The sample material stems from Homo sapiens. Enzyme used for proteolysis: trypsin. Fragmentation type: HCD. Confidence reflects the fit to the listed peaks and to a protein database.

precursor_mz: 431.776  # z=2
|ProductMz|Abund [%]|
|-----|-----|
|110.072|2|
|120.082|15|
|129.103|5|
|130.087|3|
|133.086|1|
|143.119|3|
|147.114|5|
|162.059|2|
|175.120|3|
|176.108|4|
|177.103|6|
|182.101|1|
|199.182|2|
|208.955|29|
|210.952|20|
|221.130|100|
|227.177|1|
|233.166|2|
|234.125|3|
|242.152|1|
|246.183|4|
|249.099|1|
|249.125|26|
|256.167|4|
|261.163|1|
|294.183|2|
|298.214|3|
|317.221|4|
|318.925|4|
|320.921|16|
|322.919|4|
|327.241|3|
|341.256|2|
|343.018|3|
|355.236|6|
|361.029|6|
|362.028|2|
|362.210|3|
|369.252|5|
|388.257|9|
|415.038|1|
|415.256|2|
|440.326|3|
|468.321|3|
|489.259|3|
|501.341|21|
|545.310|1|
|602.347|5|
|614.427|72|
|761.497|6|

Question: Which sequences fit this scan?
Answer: {"TFLLAAVK": "99%"}

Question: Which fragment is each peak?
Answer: imm F 120.082, y1-18 129.103, y1-17 130.087, y1 147.114, LL-28 internal 199.182, a2 221.130, LL internal 227.177, FL-28 internal 233.166, AAV internal 242.152, y2 246.183, b2 249.125, LAA internal 256.167, FL internal 261.163, LLA internal 298.214, y3 317.221, LAAV internal 355.236, b3 362.210, LLAA internal 369.252, y4 388.257, y5 501.341, y6 614.427, y7 761.497

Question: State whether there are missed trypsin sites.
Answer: No missed cleavages.

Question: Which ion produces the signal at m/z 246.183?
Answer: The m/z 246.183 peak is y2, meaning the last 2 residues (VK), charge 1+.

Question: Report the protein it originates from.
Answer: Protocadherin Fat 4 (FAT4, Q6V0I7), residues 3760 to 3767.

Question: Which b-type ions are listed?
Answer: b2 and b3.